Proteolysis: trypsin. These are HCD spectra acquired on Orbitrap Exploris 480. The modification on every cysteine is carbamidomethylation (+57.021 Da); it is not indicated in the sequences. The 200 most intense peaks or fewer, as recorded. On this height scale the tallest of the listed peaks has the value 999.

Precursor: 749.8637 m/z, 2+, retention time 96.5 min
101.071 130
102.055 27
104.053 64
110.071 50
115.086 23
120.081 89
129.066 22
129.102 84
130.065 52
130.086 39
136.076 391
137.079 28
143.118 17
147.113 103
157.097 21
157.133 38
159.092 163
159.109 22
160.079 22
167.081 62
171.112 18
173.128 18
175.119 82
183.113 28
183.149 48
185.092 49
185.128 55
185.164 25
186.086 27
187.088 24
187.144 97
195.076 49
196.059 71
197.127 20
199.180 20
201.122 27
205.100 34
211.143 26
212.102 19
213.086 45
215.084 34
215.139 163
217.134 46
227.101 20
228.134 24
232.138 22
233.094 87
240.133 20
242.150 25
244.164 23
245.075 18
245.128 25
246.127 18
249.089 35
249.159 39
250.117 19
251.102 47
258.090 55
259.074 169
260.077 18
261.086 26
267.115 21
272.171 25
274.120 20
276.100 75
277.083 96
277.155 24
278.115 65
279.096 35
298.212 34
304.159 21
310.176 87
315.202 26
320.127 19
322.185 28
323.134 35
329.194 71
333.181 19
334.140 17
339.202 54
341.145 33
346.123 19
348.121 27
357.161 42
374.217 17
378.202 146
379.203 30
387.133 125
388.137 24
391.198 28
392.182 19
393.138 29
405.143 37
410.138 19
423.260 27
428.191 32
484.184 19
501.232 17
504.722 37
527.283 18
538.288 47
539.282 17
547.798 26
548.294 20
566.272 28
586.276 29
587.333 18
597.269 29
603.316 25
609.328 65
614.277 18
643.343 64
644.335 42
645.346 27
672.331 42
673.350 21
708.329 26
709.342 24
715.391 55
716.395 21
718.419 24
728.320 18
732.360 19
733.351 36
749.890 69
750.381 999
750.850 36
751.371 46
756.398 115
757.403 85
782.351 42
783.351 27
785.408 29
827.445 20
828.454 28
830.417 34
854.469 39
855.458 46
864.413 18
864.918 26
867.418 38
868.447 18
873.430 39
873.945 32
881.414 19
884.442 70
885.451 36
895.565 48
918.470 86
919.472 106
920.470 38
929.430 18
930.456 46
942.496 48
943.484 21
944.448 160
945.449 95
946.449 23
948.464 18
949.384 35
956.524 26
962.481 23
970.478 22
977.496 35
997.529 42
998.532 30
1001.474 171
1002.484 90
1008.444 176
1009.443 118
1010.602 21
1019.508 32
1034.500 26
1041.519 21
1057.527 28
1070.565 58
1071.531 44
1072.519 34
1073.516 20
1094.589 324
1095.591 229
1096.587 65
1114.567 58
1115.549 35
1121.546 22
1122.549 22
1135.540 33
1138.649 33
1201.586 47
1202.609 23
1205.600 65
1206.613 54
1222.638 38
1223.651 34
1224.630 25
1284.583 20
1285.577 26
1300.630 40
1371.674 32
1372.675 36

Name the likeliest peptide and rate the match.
{"EM(+15.99)QPLQFADIYK": "99%"}

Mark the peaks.
101.071: imm Q, 102.055: a1, 104.053: imm M, 120.081: imm F, 129.102: y1-H2O, 130.086: y1-NH3, 136.076: imm Y, 137.079: imm Y isotope, 147.113: y1, 213.086: b2-CH4SO, 249.089: a2, 259.074: b2-H2O, 260.077: b2-H2O isotope, 277.083: b2, 310.176: y2, 334.140: int(FAD), 339.202: int(QPL), 341.145: b3-CH4SO, 387.133: b3-H2O, 388.137: b3-H2O isotope, 392.182: int(DIY), 405.143: b3, 423.260: y3, 484.184: b4-H2O, 538.288: y4, 539.282: y9-NH3 2+, 547.798: y9 2+, 597.269: b5-H2O, 603.316: y10-NH3 2+, 609.328: y5, 672.331: int(PLQFAD), 756.398: y6, 757.403: y6 isotope, 867.418: y7-NH3, 884.442: y7, 885.451: y7 isotope, 997.529: y8, 998.532: y8 isotope, 1094.589: y9, 1095.591: y9 isotope, 1096.587: y9 2nd isotope, 1205.600: y10-NH3, 1206.613: y10-NH3 isotope, 1222.638: y10, 1223.651: y10 isotope
Probable second peptide in the scan: YNDEPCVAWLGNDGAGHFVK (3+), giving 278.115: b2, 393.138: b3, 587.333: y5, 715.391: y7, 830.417: y8, 1001.474: y10, 1114.567: y11, 1371.674: y13